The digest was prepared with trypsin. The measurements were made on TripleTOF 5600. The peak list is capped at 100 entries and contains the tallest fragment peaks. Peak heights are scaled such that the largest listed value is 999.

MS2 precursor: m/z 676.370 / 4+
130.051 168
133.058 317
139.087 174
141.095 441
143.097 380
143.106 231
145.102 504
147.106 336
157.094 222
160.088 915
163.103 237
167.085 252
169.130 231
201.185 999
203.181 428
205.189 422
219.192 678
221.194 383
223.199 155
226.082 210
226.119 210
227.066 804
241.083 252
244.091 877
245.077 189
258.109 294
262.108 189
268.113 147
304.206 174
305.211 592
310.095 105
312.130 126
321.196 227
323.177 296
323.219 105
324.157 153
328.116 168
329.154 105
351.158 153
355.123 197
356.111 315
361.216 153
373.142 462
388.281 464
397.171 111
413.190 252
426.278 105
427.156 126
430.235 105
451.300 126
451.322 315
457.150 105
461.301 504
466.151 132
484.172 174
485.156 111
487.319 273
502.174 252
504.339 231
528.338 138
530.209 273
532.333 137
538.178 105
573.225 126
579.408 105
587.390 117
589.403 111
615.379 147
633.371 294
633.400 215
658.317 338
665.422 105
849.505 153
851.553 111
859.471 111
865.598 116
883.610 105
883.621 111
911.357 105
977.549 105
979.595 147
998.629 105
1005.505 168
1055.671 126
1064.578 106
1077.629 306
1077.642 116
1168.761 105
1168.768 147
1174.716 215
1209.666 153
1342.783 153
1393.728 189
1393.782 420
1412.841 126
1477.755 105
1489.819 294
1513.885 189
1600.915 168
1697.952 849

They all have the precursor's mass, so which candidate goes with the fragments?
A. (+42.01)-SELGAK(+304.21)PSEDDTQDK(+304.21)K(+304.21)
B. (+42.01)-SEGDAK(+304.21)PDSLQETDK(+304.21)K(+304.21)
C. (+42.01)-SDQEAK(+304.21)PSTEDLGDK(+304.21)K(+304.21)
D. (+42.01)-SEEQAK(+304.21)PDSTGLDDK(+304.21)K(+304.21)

Answer: C, (+42.01)-SDQEAK(+304.21)PSTEDLGDK(+304.21)K(+304.21).

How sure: firm
Peaks accounted for:
130.051	b1+
227.066	b2-H2O+
245.077	b2+
355.123	b3-H2O+
356.111	b3-NH3+
373.142	b3+
451.322	y1+
484.172	b4-H2O+
485.156	b4-NH3+
502.174	b4+
528.338	y4++
530.209	int PSTED
573.225	b5+
633.400	y6-H2O++
883.621	y2+
998.629	y3+
1005.505	b6+
1055.671	y4+
1168.761	y5+
1412.841	y7+
1513.885	y8+
1600.915	y9+
1697.952	y10+